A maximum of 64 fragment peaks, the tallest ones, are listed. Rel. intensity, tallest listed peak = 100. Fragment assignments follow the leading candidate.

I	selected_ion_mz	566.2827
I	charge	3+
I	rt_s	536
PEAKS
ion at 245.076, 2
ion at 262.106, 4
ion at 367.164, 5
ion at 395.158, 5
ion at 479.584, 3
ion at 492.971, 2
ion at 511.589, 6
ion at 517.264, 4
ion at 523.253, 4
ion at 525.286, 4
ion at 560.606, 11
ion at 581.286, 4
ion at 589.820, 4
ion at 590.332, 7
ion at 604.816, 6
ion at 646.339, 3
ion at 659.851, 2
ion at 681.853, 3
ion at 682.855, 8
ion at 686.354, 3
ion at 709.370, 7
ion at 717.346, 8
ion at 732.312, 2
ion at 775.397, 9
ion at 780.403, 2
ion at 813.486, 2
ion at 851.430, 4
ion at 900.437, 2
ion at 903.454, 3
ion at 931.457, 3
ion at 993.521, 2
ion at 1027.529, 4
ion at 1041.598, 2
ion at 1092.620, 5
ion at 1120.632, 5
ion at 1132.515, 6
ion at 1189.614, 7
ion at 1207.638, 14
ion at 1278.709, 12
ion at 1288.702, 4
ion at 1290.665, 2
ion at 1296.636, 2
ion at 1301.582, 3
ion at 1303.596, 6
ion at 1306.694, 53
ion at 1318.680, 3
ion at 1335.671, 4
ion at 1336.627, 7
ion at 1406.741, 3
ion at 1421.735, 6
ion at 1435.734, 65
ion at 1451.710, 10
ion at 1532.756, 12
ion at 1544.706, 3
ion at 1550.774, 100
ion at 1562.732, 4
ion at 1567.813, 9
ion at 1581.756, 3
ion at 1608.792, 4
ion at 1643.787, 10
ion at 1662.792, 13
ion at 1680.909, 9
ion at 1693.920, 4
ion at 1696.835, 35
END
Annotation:
y2 +NE: 262.106
b4: 395.158
b5 +K: 523.253
b7 +EK: 780.403
b8 +A: 851.430
b11 +KEV: 1207.638
b12 +V: 1306.694
b13 +E: 1435.734
b14++ +N: 775.397
y2-NH3: 245.076
y8-NH3: 900.437
y9-H2O: 1027.529
y12-H2O: 1421.735
y14-NH3: 1608.792
b11-H2O: 1189.614
b12-H2O: 1288.702
b13-H2O++: 709.370
b14-NH3: 1532.756
a4: 367.164
a12: 1278.709
precursor-NH3+++: 560.606
precursor: 1696.835
Match: ADAHKEKAKEVVENE
Reliability: 99%
Elemental formula: C71H117N21O27
Intensity explained: 48%
Backbone bonds with an ion: 8 of 14
Species: Rattus norvegicus
Measured neutral mass: 1695.826 Da

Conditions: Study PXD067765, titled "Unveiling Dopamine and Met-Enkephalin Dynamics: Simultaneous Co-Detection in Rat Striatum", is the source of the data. Sample organism: Rattus norvegicus. Conditions of this sample: material: striatal slice releasate; extract: C18 microbead capture. Sample preparation did not include digestion with a protease. Instrument | timsTOF Pro 2.